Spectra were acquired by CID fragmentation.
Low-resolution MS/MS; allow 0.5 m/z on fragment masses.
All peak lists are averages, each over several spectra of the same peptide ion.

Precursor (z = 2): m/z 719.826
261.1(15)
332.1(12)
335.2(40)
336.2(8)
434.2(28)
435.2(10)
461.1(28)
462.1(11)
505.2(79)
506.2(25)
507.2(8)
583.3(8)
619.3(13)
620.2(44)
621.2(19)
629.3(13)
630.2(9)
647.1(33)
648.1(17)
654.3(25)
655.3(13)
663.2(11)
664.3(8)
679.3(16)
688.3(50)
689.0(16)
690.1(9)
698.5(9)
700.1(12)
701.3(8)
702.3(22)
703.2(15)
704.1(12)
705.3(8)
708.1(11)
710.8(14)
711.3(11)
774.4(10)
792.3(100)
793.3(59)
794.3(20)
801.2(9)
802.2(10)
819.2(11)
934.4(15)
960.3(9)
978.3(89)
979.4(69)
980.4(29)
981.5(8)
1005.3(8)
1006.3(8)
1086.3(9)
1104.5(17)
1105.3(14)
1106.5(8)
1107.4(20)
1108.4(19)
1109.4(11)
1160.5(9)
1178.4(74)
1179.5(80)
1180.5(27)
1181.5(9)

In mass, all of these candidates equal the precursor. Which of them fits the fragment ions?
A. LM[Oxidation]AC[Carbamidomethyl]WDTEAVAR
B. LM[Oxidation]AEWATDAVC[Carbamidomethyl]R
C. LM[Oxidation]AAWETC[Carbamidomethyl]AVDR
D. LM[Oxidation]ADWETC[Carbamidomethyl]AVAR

B; LM[Oxidation]AEWATDAVC[Carbamidomethyl]R.

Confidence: confident, 99%
What each peak is: y7+ (792.3), y8+ (978.3), y4+ (505.2), y10+ (1178.4), y8+ isotope (979.4), y7+ isotope (793.3), y5+ (620.2), y2+ (335.2), b5+ (647.1), b4+ (461.1), y3+ (434.2), y4+ isotope (506.2), y9+ (1107.4), y5+ isotope (621.2), b10+ (1104.5), b5+ isotope (648.1), b8+ (934.4), b2+ (261.1), parent-H2O++ (710.8), b10+ isotope (1105.3), b5-H2O+ (629.3), a5+ (619.3), b3+ (332.1), b4+ isotope (462.1), b7+ (819.2), y11++ (663.2), y3+ isotope (435.2), b7-H2O+ (801.2), b9+ (1005.3)